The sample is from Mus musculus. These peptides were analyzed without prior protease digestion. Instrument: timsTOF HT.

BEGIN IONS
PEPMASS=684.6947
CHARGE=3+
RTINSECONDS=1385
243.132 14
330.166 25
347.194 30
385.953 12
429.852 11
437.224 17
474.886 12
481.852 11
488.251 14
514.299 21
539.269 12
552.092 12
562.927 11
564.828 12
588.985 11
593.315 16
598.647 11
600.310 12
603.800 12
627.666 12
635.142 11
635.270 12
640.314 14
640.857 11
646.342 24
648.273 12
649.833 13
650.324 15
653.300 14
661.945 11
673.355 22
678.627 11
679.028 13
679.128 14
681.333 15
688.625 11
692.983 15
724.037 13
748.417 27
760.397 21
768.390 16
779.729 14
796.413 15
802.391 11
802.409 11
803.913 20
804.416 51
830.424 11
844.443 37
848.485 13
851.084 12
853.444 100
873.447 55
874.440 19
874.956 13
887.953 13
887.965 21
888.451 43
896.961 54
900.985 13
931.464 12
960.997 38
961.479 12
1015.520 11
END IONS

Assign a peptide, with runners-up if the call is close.
SGQLKSGGSAFGQVKSSVSQI
Assignment confidence: 99%

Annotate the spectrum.
* 243.132 = y2-NH3
* 330.166 = y3-NH3
* 347.194 = y3
* 437.224 = b10 2+
* 514.299 = b5
* 539.269 = b12 2+
* 679.028 = precursor-NH3 3+
* 748.417 = y7
* 760.397 = b16 2+
* 802.409 = b9
* 803.913 = b17 2+
* 844.443 = b18-H2O 2+
* 853.444 = b18 2+
* 873.447 = b10
* 887.953 = b19-H2O 2+
* 888.451 = b19-NH3 2+
* 896.961 = b19 2+
* 960.997 = b20 2+

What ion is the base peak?
Ion b18 2+ is the peak at m/z 853.444: the first 18 residues (SGQLKSGGSAFGQVKSSV), charge 2+.

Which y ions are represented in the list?
y3 and y7.

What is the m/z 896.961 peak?
m/z: 896.961 | Ion: b19 2+ | Description: the first 19 residues (SGQLKSGGSAFGQVKSSVS), charge 2+